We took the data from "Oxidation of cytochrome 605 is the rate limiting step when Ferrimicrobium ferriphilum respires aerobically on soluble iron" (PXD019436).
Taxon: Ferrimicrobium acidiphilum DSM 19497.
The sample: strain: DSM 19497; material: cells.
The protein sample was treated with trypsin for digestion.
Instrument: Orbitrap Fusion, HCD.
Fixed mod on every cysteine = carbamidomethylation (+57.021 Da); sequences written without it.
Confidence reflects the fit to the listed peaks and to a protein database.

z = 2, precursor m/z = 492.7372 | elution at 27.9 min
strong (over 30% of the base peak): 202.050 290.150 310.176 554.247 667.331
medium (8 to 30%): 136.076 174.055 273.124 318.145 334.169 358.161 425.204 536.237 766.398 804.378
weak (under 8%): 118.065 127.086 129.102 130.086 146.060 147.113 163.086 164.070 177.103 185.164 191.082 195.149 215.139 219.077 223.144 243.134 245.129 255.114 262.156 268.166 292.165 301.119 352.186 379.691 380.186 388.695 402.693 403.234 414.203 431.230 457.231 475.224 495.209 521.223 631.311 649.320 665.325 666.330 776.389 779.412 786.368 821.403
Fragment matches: [(147.113, "y1+"), (310.176, "y2+"), (425.204, "y3+"), (554.247, "y4+"), (667.331, "y5+"), (334.169, "y5++"), (766.398, "y6+"), (318.145, "b2+"), (431.230, "b3+"), (129.102, "y1-H2O+"), (130.086, "y1-NH3+"), (292.165, "y2-H2O+"), (536.237, "y4-H2O+"), (649.320, "y5-H2O+"), (191.082, "a1+"), (290.150, "a2+"), (403.234, "a3+"), (215.139, "int(IE-CO)"), (243.134, "int(IE)"), (358.161, "int(IED)"), (457.231, "int(VIED)"), (521.223, "int(IEDY)"), (136.076, "Imm-Y")]
Match: W(+31.99)VIEDYK
Probability: 0.90
Modifications: dioxidation on W1
Bonds covered: 6 of 6
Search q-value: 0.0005
Order not shown by the fragments: none